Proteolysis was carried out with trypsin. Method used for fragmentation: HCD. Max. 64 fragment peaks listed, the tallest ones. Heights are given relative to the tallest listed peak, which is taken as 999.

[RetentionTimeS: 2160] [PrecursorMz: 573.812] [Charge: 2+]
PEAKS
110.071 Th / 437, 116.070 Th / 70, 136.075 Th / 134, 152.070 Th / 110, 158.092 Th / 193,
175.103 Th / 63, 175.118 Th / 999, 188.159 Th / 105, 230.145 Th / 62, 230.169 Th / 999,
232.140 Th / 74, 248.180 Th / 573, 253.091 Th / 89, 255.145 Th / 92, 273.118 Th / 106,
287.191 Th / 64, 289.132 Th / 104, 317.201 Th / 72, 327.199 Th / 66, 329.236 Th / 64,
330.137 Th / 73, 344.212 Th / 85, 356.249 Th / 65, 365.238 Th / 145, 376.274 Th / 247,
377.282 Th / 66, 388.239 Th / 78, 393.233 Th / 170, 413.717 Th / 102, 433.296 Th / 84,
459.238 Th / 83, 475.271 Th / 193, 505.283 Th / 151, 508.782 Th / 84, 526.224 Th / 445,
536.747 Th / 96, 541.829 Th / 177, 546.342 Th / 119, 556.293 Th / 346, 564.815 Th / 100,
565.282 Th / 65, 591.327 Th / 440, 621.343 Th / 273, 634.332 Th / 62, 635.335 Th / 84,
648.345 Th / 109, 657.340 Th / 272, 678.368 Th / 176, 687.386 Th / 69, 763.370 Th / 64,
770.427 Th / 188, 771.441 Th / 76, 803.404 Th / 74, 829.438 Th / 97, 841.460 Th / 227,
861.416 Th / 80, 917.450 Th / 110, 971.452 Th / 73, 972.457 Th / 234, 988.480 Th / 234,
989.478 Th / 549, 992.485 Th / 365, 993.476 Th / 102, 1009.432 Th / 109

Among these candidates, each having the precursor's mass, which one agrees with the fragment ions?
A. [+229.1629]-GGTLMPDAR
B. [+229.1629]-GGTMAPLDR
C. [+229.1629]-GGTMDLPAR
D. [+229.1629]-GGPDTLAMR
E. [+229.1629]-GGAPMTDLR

(D)

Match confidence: very strong
What each peak is: 175.118 (y1) | 591.327 (y5) | 803.404 (y7) | 287.191 (b1) | 344.212 (b2) | 556.293 (b4) | 657.340 (b5) | 770.427 (b6) | 841.460 (b7) | 158.092 (y1-NH3) | 289.132 (y2-NH3) | 230.169 (intact tag)